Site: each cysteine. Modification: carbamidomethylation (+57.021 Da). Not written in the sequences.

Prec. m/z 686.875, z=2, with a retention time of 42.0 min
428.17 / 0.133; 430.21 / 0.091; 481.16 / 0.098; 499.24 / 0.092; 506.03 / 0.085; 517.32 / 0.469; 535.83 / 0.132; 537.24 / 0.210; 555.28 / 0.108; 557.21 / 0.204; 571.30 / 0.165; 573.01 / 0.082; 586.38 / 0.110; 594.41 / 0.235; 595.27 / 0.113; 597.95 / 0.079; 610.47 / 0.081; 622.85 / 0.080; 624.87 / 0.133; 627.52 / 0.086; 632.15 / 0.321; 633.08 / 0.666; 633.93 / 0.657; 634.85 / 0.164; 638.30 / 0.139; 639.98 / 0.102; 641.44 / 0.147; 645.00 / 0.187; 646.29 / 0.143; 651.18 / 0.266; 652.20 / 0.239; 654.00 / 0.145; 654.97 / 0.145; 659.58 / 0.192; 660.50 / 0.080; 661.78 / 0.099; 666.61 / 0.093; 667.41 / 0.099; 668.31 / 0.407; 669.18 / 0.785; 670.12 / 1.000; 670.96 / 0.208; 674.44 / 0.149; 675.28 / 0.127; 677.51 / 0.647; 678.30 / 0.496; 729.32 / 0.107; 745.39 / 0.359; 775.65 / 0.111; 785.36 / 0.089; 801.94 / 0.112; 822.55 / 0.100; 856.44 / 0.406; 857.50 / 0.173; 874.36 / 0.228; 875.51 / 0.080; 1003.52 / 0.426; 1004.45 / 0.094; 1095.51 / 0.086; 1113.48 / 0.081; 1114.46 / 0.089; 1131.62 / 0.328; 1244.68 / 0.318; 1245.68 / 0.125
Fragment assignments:
* 430.21 = y4
* 517.32 = y5 +S
* 632.15 = y6 +D
* 745.39 = y7 +L
* 874.36 = y8 +E
* 1003.52 = y9 +E
* 1131.62 = y10 +Q
* 1244.68 = y11 +L
* 622.85 = y11++
* 499.24 = b4
* 856.44 = b7 +ELD
* 857.50 = b7 isotope
* 875.51 = y8 isotope
* 1004.45 = y9 isotope
* 1245.68 = y11 isotope
Interpretation: KLQEELDSVVGR, 0.99
Calculated monoisotopic mass: 1371.7358 Da
Intensity explained: 26%
Bond coverage: 8 of 11
Stretches of unproven order: V9-R12

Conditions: Cleavage enzyme: trypsin. Fragmentation = CID. Fragments were measured at unit resolution, so match them within 0.5 m/z.